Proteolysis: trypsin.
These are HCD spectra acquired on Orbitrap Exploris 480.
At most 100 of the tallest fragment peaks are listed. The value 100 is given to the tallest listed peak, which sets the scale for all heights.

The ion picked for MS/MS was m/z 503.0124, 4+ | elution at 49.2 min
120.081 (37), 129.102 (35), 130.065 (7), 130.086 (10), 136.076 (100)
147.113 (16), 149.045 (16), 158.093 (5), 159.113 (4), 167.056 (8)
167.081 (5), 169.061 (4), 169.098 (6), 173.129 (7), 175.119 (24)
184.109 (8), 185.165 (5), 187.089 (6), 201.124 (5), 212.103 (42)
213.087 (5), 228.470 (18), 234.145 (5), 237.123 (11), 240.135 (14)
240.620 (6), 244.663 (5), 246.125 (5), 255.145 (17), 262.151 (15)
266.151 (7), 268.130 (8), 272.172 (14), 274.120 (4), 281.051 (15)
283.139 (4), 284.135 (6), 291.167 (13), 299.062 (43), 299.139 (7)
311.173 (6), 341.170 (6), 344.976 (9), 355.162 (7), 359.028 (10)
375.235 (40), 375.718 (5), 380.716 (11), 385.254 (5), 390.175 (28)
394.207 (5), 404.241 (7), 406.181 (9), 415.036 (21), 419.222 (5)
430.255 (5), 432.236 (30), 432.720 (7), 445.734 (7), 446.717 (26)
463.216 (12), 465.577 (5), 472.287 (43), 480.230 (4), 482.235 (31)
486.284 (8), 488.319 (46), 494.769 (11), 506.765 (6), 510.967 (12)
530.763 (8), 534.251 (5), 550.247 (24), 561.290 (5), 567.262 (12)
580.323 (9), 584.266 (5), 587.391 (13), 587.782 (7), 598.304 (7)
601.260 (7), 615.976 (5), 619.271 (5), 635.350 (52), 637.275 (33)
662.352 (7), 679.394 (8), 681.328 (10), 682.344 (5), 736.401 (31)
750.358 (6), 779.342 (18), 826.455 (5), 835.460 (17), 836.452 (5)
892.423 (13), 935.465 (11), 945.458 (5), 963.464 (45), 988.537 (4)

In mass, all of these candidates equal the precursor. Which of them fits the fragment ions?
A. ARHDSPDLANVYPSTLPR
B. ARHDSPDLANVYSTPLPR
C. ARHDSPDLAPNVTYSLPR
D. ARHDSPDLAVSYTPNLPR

C
Tally of matched b and y ions: 13 for A, 13 for B, 19 for C and 13 for D.

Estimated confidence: firm
Assigned peaks:
136.08  Y immonium
158.09  y1-NH3
175.12  y1
240.62  b4^2+
255.15  y2-NH3
272.17  y2
283.14  internal APN
284.14  b5^2+
311.17  internal PNV
385.25  y3
390.18  b7^2+
446.72  b8^2+
472.29  y4
480.23  b4
482.24  b9^2+
530.76  b10^2+
567.26  b5
587.78  b11^2+
635.35  y5
736.40  y6
779.34  b7
835.46  y7
892.42  b8
935.47  a9
945.46  b9-H2O
963.46  b9